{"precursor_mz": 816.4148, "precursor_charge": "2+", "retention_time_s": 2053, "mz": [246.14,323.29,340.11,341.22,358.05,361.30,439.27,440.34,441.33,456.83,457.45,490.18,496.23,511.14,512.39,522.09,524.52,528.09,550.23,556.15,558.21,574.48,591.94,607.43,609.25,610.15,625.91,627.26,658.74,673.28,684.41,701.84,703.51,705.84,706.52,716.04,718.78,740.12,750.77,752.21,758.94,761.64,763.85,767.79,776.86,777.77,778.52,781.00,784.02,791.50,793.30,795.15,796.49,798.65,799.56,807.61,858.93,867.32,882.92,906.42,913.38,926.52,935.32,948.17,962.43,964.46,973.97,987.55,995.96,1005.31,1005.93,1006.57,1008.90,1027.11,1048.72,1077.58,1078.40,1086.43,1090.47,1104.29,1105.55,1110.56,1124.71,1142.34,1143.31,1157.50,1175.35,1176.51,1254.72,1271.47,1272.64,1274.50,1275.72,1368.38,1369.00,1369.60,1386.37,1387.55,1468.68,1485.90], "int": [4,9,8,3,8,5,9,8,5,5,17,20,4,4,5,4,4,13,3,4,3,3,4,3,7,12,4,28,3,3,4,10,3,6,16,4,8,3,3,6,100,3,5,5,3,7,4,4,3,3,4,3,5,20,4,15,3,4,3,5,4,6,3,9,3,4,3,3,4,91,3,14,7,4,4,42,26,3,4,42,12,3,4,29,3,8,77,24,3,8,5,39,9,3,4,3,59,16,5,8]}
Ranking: {"DNKVAVGELTDEDVK": "99%"}
Theoretical neutral mass: 1630.8050 Da
Precursor mass error: +6.2 ppm
Bond coverage: 11 of 14
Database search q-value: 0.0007
Source protein: DNA replication licensing factor MCM2 (MCM2, P49736)
Location: 448-462
Organism: Homo sapiens
Neutral mass: 1630.815 Da
Order not fixed by the main ion series: E8-L9, T10-D11, V14-K15
Assignments: 246.14 [y_2], 340.11 [b_3-H2O], 358.05 [b_3], 439.27 [b_4-H2O], 490.18 [y_4], 511.14 [b_5-NH3], 528.09 [b_5], 609.25 [b_6-H2O], 610.15 [b_6-NH3], 627.26 [b_6], 701.84 [y_13²⁺], 758.94 [y_14²⁺], 795.15 [b_8-H2O], 926.52 [b_9], 948.17 [y_8], 1005.31 [y_9], 1086.43 [y_10-H2O], 1104.29 [y_10], 1142.34 [b_11], 1143.31 [b_11 13C], 1157.50 [y_11-H2O], 1175.35 [y_11], 1176.51 [y_11 13C], 1271.47 [b_12], 1272.64 [b_12 13C], 1274.50 [y_12], 1368.38 [b_13-H2O], 1386.37 [b_13], 1387.55 [b_13 13C]

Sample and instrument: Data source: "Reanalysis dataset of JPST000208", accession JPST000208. Source organism: Homo sapiens. Recorded for this sample: material: cultured cells; health: colorectal cancer; mixed cell lines: SW480 (non-metastatic) and SW620 (metastatic). Enzyme: trypsin. Note that the instrument was LTQ Orbitrap Velos. Low-resolution MS/MS; allow 0.5 m/z on fragment masses.